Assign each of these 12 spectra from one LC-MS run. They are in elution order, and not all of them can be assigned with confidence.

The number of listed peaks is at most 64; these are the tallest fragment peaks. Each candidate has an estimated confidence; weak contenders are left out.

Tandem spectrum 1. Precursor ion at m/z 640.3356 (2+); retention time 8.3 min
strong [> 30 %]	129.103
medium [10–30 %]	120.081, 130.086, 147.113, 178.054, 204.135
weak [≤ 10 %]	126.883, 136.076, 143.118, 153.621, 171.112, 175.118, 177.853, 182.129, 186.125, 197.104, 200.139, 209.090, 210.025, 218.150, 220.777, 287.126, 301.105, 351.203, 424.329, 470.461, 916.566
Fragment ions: [(147.113, "y1"), (204.135, "y2"), (351.203, "y3"), (200.139, "b2"), (129.103, "y1-H2O"), (130.086, "y1-NH3"), (186.125, "y2-H2O"), (182.129, "b2-H2O"), (120.081, "immonium F")]
Top hit: KASQNSLEAFGK
Assignment confidence: strong, 85%
Other candidates: -
Mods: none; Elemental formula: C55H90N16O19; Theoretical neutral mass: 1278.6568 Da; Intensity explained: 71%; Measured neutral mass: 1278.657 Da

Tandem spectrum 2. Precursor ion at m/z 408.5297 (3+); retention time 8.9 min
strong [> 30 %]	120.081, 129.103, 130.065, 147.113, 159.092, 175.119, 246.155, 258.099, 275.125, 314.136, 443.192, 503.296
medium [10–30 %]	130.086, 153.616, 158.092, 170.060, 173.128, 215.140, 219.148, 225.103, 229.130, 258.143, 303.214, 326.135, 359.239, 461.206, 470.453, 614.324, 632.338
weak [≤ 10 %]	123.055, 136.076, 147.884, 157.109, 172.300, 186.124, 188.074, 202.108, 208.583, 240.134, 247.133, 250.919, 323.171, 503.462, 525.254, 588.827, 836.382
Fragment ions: [(175.119, "y1"), (246.155, "y2"), (359.239, "y3"), (503.296, "y5"), (632.338, "y6"), (275.125, "b2"), (461.206, "b3"), (157.109, "y1-H2O"), (158.092, "y1-NH3"), (229.130, "y2-NH3"), (614.324, "y6-H2O"), (443.192, "b3-H2O"), (247.133, "a2"), (240.134, "int(GSL-H2O)"), (258.143, "int(GSL)"), (159.092, "immonium W")]
Top hit: HHWMEGSLAR
Assignment confidence: very strong, 98%
Other candidates: -
Mods: none; Elemental formula: C53H78N18O14S; Theoretical neutral mass: 1222.5666 Da; Intensity explained: 47%; Measured neutral mass: 1222.567 Da

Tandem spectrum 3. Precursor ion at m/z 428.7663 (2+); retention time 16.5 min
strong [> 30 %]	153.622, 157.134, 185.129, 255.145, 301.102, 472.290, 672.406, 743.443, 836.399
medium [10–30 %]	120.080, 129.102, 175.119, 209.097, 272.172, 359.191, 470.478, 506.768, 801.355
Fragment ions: [(175.119, "y1"), (272.172, "y2"), (472.290, "y4"), (672.406, "y6"), (743.443, "y7"), (185.129, "b2"), (255.145, "y2-NH3"), (157.134, "a2")]
Top hit: LASIVTPR
Assignment confidence: strong, 90%
Other candidates: -
Mods: none; Elemental formula: C38H69N11O11; Theoretical neutral mass: 855.5178 Da; Intensity explained: 61%; Measured neutral mass: 855.518 Da

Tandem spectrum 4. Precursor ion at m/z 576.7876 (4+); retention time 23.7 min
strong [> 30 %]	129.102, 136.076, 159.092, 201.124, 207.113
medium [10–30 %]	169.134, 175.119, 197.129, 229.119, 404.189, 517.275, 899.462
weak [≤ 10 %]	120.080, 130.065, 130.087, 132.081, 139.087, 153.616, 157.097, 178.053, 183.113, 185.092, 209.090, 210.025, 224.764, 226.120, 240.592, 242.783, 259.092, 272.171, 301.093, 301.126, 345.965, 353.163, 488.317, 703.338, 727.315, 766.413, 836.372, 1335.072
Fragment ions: [(175.119, "y1"), (272.171, "y2"), (517.275, "y5"), (703.338, "y7"), (899.462, "y9"), (229.119, "b2"), (207.113, "y4-NH3²⁺"), (201.124, "a2"), (169.134, "int(PV-CO)"), (197.129, "int(PV)"), (259.092, "int(EE)"), (136.076, "immonium Y")]
Top hit: VEEYYNHTQLKPVADSGTPR
Assignment confidence: strong, 90%
Other candidates: -
Mods: none; Elemental formula: C101H154N28O34; Theoretical neutral mass: 2303.1182 Da; Intensity explained: 51%; Measured neutral mass: 2303.121 Da

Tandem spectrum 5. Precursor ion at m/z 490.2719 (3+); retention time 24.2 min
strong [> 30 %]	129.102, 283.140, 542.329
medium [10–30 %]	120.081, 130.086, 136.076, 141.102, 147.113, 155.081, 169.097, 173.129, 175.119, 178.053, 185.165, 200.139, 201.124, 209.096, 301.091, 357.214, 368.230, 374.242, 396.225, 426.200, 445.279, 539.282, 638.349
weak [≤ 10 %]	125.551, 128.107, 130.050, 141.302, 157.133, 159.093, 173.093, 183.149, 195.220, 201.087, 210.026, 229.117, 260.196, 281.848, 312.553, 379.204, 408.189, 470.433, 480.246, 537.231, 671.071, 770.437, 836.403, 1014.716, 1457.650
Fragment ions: [(147.113, "y1"), (260.196, "y2"), (374.242, "y3"), (445.279, "y4"), (542.329, "y5"), (201.087, "b2"), (129.102, "y1-H2O"), (130.086, "y1-NH3"), (357.214, "y3-NH3"), (426.200, "b4-H2O"), (539.282, "b5-H2O"), (638.349, "b6-H2O"), (173.093, "a2"), (283.140, "int(PAN)"), (396.225, "int(PANL)")]
Top hit: EAKDLVEAAPANLK
Assignment confidence: strong, 90%
Other candidates: -
Mods: none; Elemental formula: C64H109N17O22; Theoretical neutral mass: 1467.7933 Da; Intensity explained: 48%; Measured neutral mass: 1467.794 Da

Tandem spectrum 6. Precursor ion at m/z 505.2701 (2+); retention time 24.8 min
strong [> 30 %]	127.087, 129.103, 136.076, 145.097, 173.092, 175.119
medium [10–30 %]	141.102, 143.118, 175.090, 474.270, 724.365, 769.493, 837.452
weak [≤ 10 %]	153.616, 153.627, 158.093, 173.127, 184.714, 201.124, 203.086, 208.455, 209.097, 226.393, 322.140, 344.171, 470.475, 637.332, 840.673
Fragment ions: [(175.119, "y1"), (474.270, "y4"), (637.332, "y5"), (724.365, "y6"), (837.452, "y7"), (173.092, "b2"), (158.093, "y1-NH3"), (145.097, "a2"), (173.127, "int(LS-CO)"), (201.124, "int(LS)"), (322.140, "int(SYA)"), (136.076, "immonium Y")]
Top hit: TALSYAIDR
Assignment confidence: strong, 90%
Other candidates: -
Mods: none; Elemental formula: C44H72N12O15; Theoretical neutral mass: 1008.5240 Da; Intensity explained: 57%; Measured neutral mass: 1008.526 Da

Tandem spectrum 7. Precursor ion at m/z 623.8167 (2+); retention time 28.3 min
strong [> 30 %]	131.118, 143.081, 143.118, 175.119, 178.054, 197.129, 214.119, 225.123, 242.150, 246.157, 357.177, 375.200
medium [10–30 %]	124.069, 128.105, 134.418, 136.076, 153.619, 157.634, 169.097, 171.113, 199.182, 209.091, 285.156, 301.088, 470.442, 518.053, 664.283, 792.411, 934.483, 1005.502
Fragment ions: [(175.119, "y1"), (246.157, "y2"), (375.200, "y3"), (242.150, "b2"), (357.177, "b3"), (225.123, "b2-NH3")]
Top hit: LQDLLSSDEAR
Assignment confidence: strong, 90%
Other candidates: -
Mods: none; Elemental formula: C51H87N15O21; Theoretical neutral mass: 1245.6201 Da; Intensity explained: 34%; Measured neutral mass: 1245.619 Da

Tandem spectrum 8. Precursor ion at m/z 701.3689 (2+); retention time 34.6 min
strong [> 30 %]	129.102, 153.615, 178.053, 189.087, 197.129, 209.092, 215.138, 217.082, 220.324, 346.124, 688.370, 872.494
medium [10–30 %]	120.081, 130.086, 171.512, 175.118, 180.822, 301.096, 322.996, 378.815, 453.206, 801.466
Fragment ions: [(175.118, "y1"), (688.370, "y6"), (801.466, "y7"), (872.494, "y8"), (217.082, "b2"), (346.124, "b3"), (189.087, "a2"), (197.129, "int(IT-H2O)"), (215.138, "int(IT)")]
Top hit: SEEIAAIGITNQR
Assignment confidence: strong, 95%
Other candidates: -
Mods: none; Elemental formula: C58H100N18O22; Theoretical neutral mass: 1400.7260 Da; Intensity explained: 51%; Measured neutral mass: 1400.723 Da

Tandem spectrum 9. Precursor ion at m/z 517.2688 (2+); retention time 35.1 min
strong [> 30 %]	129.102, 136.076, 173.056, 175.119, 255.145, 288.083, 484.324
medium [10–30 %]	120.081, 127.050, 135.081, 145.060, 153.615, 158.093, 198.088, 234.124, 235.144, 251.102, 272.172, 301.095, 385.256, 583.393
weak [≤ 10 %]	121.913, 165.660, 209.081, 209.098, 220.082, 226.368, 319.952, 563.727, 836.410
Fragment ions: [(175.119, "y1"), (272.172, "y2"), (385.256, "y3"), (484.324, "y4"), (583.393, "y5"), (173.056, "b2"), (288.083, "b3"), (158.093, "y1-NH3"), (255.145, "y2-NH3"), (145.060, "a2"), (136.076, "immonium Y")]
Top hit: DGDYVVIPR
Assignment confidence: very strong, 99%
Other candidates: -
Mods: none; Elemental formula: C46H72N12O15; Theoretical neutral mass: 1032.5240 Da; Intensity explained: 62%; Measured neutral mass: 1032.523 Da

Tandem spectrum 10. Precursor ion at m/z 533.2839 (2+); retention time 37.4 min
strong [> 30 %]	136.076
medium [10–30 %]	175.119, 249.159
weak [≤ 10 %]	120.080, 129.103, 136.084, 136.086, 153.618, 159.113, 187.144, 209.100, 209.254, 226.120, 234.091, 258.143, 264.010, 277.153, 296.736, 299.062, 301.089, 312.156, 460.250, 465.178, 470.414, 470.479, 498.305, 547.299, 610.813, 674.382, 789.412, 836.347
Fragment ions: [(175.119, "y1"), (460.250, "y4"), (674.382, "y6"), (789.412, "y7"), (277.153, "b2"), (249.159, "a2"), (136.076, "immonium Y")]
Top hit: YLDTIGLDR
Assignment confidence: weak, 45%
Other candidates: -
Measured neutral mass: 1064.553 Da

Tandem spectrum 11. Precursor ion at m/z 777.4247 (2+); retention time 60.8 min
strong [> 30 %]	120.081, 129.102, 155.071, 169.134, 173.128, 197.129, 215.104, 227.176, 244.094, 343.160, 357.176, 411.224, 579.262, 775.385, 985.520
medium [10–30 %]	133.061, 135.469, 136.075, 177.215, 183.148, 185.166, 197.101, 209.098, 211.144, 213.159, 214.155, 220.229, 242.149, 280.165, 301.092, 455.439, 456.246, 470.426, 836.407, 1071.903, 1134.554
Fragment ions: [(579.262, "y5"), (775.385, "y7"), (985.520, "y9"), (215.104, "b2"), (343.160, "b3"), (456.246, "b4"), (129.102, "y1-H2O"), (357.176, "int(DQL)")]
Top hit: VDQLLPLPVTEDSK
Assignment confidence: strong, 90%
Other candidates: -
Mods: none; Elemental formula: C69H116N16O24; Theoretical neutral mass: 1552.8348 Da; Intensity explained: 37%; Measured neutral mass: 1552.835 Da

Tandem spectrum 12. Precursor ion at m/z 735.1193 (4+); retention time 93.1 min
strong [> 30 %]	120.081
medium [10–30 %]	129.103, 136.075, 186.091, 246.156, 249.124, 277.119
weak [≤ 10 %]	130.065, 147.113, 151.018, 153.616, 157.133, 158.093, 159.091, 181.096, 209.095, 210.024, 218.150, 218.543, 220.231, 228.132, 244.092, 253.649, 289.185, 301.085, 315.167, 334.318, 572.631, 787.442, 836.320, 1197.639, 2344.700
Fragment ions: [(147.113, "y1"), (218.150, "y2"), (289.185, "y3"), (787.442, "y8"), (1197.639, "y12"), (277.119, "b2"), (129.103, "y1-H2O"), (249.124, "a2"), (228.132, "int(IN)"), (120.081, "immonium F"), (136.075, "immonium Y"), (159.091, "immonium W")]
Top hit: FEAYGWHVIAAVDGHSPEAINAAIEAAK
Assignment confidence: weak, 60%
Other candidates: -
Measured neutral mass: 2936.448 Da

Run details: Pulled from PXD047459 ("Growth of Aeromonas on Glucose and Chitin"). The study's record names Aeromonas bestiarum and Aeromonas rivuli. Two Aeromonas strains found in drinking water distribution systems were grown in biological triplicate shake flasks on M9 minimal medium with either glucose or amorphous chitin as the sole carbon (and, for chitin, nitrogen) source. Cell pellets and culture supernatants (secretome) were harvested at the growth plateau and analysed by label-free quantitative shotgun proteomics. The aim was to find the enzymes, transporters and pathways used to degrade and use chitin. Conditions of this sample: strain: DSM 13956; material: culture supernatant (secretome); medium: M9 minimal medium with amorphous chitin 0.5 g/L. The enzyme used for digestion was trypsin. Instrument: Q Exactive HF; fragmentation: HCD.